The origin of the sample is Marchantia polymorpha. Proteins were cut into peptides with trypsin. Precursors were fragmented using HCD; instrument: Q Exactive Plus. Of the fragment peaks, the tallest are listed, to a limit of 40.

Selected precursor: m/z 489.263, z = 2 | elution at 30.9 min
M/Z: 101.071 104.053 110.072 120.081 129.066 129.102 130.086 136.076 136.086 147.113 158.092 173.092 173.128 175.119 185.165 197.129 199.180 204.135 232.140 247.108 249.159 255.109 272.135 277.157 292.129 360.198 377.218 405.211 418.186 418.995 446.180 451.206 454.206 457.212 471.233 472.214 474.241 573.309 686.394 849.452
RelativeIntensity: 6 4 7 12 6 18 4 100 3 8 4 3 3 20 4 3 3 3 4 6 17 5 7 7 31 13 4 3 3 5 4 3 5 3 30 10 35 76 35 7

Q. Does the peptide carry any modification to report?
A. No modification to report.

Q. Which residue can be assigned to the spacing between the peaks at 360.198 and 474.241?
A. The residue matching the gap of 114.043 is asparagine (N), residue mass 114.043.

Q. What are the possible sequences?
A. GAYLVNNAR, probability 99%

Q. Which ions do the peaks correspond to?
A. 136.076: imm(Y); 573.309: y5; 686.394: y6; 474.241: y4; 292.129: b3; 175.119: y1; 249.159: YL-CO internal; 360.198: y3; 849.452: y7; 277.157: YL internal; 129.066: b2; 101.071: a2; 377.218: a4; 158.092: y1-NH3; 457.212: y4-NH3; 405.211: b4

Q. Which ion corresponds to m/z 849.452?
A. The peak at m/z 849.452 is y7: the last 7 residues (YLVNNAR), charge 1+.